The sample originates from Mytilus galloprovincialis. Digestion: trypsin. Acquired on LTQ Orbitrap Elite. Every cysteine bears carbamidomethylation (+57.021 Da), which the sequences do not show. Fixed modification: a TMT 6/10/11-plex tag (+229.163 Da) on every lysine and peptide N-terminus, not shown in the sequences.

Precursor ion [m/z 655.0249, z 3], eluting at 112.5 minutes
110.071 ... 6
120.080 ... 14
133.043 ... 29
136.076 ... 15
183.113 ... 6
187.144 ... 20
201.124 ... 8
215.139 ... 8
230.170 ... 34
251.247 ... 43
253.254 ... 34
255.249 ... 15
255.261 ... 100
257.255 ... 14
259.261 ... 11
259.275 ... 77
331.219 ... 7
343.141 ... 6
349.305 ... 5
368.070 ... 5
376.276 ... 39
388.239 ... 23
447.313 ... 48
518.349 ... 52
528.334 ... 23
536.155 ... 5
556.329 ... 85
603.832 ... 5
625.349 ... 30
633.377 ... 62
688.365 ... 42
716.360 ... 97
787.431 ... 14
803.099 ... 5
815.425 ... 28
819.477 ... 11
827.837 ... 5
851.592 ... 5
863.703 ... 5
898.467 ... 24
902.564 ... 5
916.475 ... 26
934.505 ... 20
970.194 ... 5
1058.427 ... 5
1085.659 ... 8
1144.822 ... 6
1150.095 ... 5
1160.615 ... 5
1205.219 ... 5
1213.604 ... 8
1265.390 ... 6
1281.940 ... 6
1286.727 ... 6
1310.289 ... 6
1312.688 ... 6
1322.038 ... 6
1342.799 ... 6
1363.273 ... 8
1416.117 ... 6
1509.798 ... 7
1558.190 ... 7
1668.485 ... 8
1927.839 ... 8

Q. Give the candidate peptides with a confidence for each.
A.
1) TGPACVTLDSVDAAK [high]

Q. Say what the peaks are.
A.
- 133.043: imm C(cam)
- 183.113: VT-H2O internal
- 187.144: TL-CO internal
- 201.124: VT internal
- 215.139: TL internal
- 230.170: tag ion
- 331.219: b1
- 376.276: y1
- 388.239: b2
- 447.313: y2
- 518.349: y3
- 528.334: a4
- 556.329: b4
- 633.377: y4
- 688.365: a5
- 716.360: b5
- 787.431: a6
- 815.425: b6
- 819.477: y6
- 898.467: b7-H2O
- 916.475: b7
- 934.505: y7
- 1213.604: b10-H2O
- 1312.688: b11-H2O

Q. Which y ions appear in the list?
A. y1, y2, y3, y4, y6 and y7.

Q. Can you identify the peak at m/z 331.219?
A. At m/z 331.219: b1, corresponding to the first residue (T), charge 1+.

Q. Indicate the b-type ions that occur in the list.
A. b1, b2, b4, b5, b6 and b7.